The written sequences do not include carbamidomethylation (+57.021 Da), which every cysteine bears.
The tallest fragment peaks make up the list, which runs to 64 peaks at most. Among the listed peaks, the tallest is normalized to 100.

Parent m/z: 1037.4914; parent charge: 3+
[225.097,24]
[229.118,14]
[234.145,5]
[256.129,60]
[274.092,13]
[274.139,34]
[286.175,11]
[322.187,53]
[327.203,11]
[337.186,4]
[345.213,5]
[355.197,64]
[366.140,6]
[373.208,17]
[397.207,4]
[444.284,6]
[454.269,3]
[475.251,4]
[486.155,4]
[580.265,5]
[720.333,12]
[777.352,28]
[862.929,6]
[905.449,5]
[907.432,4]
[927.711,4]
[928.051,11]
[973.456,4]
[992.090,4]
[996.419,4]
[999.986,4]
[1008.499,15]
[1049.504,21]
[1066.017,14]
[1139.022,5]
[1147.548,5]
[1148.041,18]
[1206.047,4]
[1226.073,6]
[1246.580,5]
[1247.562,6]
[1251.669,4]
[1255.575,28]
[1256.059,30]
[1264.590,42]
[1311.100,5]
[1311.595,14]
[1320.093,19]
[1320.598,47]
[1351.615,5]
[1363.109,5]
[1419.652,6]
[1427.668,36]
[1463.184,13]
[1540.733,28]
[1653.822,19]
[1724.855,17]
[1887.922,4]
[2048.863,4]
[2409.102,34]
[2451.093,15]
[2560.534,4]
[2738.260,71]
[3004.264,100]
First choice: SVSVVETDYDQYALLYSQGSKGPGEDFR (almost certain)
Mods: none
Precursor mass error: +0.2 ppm
Intensity explained: 69%
Source protein: Prostaglandin-H2 D-isomerase (PTGDS, P41222)
Residues whose order the peaks leave open: S1-S3, S17-Q18, G19-S20, P23-D26, F27-R28
Annotation: 229.118 -> internal VE; 256.129 -> b3-H2O; 274.139 -> b3; 286.175 -> internal VSV; 322.187 -> y2; 345.213 -> a4; 355.197 -> b4-H2O; 373.208 -> b4; 454.269 -> b5-H2O; 720.333 -> y6; 777.352 -> y7; 862.929 -> y16(2+); 905.449 -> y8; 999.986 -> y18-NH3(2+); 1008.499 -> y18(2+); 1049.504 -> y10; 1066.017 -> y19(2+); 1139.022 -> y20-NH3(2+); 1147.548 -> y20(2+); 1246.580 -> y12-H2O; 1247.562 -> y12-NH3; 1255.575 -> y22(2+); 1264.590 -> y12; 1311.100 -> y23-H2O(2+); 1311.595 -> y23-NH3(2+); 1320.093 -> y23(2+); 1320.598 -> y23(2+) isotope; 1427.668 -> y13; 1540.733 -> y14; 1653.822 -> y15; 1724.855 -> y16; 1887.922 -> y17; 2409.102 -> y21; 2738.260 -> y24

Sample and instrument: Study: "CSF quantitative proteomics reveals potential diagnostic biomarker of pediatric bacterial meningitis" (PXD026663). The biological source of the sample is Homo sapiens. Recorded for this sample: material: cerebrospinal fluid. Proteins were cut into peptides with trypsin. Spectrometer: Q Exactive. Where isotope peaks gave a fragment's charge, it was converted to its singly charged m/z.